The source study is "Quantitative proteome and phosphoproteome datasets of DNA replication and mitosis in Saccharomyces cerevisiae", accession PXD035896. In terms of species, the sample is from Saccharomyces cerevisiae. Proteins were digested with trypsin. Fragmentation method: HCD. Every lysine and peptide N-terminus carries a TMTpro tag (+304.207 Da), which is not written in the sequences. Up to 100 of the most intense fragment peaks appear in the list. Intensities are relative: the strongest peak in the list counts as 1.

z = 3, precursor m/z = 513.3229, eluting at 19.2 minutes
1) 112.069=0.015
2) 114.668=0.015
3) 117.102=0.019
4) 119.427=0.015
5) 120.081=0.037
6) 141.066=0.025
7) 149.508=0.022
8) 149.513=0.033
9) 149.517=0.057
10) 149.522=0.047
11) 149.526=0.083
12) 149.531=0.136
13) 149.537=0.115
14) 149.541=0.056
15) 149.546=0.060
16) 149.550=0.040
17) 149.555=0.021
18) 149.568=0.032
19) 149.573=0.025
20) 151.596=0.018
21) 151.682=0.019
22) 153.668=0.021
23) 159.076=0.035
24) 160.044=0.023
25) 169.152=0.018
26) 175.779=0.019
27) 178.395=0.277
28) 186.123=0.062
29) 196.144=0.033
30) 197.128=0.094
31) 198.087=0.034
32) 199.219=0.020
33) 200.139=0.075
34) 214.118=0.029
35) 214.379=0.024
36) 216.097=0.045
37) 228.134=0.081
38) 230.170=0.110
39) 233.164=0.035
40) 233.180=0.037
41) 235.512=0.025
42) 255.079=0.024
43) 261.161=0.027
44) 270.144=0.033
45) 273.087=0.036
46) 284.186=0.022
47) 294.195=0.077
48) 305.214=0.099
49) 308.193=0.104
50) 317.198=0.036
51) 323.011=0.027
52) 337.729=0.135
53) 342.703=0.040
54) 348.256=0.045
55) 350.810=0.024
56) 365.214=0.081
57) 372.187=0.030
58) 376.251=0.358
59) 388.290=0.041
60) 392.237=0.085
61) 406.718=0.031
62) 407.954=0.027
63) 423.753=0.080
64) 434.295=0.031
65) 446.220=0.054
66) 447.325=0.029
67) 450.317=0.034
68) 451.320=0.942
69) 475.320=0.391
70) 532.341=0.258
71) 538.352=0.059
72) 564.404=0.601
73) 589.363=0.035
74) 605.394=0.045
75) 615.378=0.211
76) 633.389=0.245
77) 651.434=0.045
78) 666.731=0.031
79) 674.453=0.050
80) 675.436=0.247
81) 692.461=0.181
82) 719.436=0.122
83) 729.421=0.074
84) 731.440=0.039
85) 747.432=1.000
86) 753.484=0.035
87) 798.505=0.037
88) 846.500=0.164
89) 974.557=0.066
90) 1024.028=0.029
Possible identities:
- AVGTNVQLK (high, 99%)
Molecular formula: C56[13C]14H122N14[15N]4O19; Theoretical neutral mass: 1536.9485 Da; Mass error: -1.0 ppm; Protein: 4-hydroxy-4-methyl-2-oxoglutarate aldolase (YER010C, P40011); Protein positions: 150-158; Taxon: Saccharomyces cerevisiae; Order taken from the database: none
Annotated peaks:
ion	m/z
y1+	451.320
y2+	564.404
y3+	692.461
b1+	376.251
b2+	475.320
b3+	532.341
b4+	633.389
b5+	747.432
b6+	846.500
b7+	974.557
y1-NH3+	434.295
y3-H2O+	674.453
y3-NH3+	675.436
b4-H2O+	615.378
b5-H2O+	729.421
a1+	348.256
a2+	447.325
a4+	605.394
a5+	719.436
internal-GT-H2O	141.066
internal-GT	159.076
internal-NV-CO	186.123
internal-TN-H2O	198.087
internal-VQ-CO	200.139
internal-NV	214.118
internal-TN	216.097
internal-VQ	228.134
internal-VGTN	372.187
whole tag	305.214